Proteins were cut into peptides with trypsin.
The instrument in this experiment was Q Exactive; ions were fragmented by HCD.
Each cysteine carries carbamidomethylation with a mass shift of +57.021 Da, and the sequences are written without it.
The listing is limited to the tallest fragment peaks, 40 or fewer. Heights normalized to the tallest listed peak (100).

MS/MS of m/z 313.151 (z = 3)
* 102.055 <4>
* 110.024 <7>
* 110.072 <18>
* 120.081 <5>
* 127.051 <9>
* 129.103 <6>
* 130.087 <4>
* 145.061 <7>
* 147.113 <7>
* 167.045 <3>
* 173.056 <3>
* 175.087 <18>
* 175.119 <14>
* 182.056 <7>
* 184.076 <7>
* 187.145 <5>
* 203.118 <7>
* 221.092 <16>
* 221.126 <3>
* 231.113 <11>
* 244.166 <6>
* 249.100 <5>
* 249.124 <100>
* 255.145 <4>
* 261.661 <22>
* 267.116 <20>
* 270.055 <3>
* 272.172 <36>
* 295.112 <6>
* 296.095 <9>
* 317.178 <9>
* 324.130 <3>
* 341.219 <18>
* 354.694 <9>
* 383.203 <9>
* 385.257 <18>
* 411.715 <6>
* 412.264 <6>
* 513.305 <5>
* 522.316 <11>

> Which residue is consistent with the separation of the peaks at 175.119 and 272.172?
That is a gap of 97.053, so it matches proline (P) (residue mass 97.053).

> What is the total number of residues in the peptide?
Its length is 9 residues.

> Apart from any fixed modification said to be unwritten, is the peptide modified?
Negative.

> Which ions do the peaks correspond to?
175.119 y1+, 272.172 y2+, 385.257 y3+, 522.316 y4+, 261.661 y4++, 354.694 y6++, 383.203 y7++, 411.715 y8++, 173.056 b2+, 255.145 y2-NH3+, 317.178 y5-H2O++, 145.061 a2+, 324.130 internal GEH, 102.055 imm(E), 110.072 imm(H)

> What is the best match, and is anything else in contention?
DGGGEHLPR (fairly high, 90%)

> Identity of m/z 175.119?
The peak at m/z 175.119 is the ion y1+, which here means the last residue (R), charge 1+.

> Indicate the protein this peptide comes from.
NADH dehydrogenase [ubiquinone] 1 alpha subcomplex assembly factor 4 (NDUFAF4, E1C7K8, Gallus gallus), residues 78 to 86.

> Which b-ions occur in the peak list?
b2.

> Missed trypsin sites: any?
Missed cleavages: none.